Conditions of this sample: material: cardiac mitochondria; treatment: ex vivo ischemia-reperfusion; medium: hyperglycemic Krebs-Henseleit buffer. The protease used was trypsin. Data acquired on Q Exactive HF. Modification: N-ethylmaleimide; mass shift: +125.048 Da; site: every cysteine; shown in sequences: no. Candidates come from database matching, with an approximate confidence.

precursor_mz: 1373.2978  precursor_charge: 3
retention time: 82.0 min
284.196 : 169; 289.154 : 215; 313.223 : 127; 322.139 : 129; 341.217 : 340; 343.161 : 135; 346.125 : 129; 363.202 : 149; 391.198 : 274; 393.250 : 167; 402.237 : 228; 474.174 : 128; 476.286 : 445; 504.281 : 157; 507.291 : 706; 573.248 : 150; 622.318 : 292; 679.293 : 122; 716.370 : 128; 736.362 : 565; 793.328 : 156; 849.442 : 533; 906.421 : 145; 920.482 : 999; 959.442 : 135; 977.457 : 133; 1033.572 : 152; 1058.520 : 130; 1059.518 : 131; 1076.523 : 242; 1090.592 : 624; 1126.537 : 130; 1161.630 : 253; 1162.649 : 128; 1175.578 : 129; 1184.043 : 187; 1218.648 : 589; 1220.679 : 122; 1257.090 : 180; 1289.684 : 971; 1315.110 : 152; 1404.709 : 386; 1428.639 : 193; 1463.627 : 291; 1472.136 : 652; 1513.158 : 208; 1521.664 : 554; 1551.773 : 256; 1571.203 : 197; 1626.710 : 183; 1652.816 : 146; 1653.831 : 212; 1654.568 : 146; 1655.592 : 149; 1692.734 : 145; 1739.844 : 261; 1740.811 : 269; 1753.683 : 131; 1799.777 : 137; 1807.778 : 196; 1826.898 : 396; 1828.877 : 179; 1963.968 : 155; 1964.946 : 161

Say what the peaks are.
393.250 → y3
507.291 → y4
622.318 → y5
736.362 → y6
849.442 → y7
920.482 → y8
1033.572 → y9
1090.592 → y10
1161.630 → y11
1218.648 → y12
1289.684 → y13
1404.709 → y14
1551.773 → y15
1652.816 → y16
1739.844 → y17
1826.898 → y18
1963.968 → y19
1126.537 → y22(2+)
1257.090 → y24(2+)
1428.639 → y26(2+)
1472.136 → y27(2+)
1521.664 → y28(2+)
1571.203 → y29(2+)
1692.734 → y31(2+)
1807.778 → y33(2+)
284.196 → b3
341.217 → b4
504.281 → b5
977.457 → b9
1076.523 → b10
1175.578 → b11
1463.627 → y27-17(2+)
1513.158 → y28-17(2+)
716.370 → b7-18
959.442 → b9-18
1058.520 → b10-18
1059.518 → b10-17
1626.710 → b31-17(2+)
313.223 → a4
476.286 → a5
322.139 → GYT internal
343.161 → DQV internal
346.125 → TED internal
1653.831 → y16+i

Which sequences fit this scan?
GILGYTEDQVVSCDFNSNSHSSTFDAGAGIALNDNFVK - 0.99